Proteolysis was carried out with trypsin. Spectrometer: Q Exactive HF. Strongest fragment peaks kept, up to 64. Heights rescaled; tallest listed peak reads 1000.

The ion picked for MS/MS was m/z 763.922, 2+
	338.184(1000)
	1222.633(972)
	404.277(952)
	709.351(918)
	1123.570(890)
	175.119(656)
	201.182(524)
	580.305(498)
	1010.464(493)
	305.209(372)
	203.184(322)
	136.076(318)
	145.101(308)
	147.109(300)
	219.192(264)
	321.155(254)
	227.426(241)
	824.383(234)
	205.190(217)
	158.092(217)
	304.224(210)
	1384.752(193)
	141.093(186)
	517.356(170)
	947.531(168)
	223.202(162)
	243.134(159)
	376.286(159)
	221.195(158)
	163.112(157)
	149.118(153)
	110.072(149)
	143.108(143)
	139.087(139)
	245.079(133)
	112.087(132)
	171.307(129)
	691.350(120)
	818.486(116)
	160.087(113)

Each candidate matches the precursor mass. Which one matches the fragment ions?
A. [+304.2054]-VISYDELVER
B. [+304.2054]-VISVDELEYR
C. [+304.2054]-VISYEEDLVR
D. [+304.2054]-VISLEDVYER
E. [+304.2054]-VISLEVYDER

B

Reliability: 99%
Matched peaks: 112.087 is imm. R-NH3; 136.076 is imm. Y; 158.092 is y1-NH3; 175.119 is y1; 243.134 is int(EL); 305.209 is intact tag; 321.155 is y2-NH3; 338.184 is y2; 376.286 is a1; 404.277 is b1; 517.356 is b2; 580.305 is y4; 691.350 is y5-H2O; 709.351 is y5; 818.486 is b5; 824.383 is y6; 947.531 is b6; 1010.464 is y8; 1123.570 is y9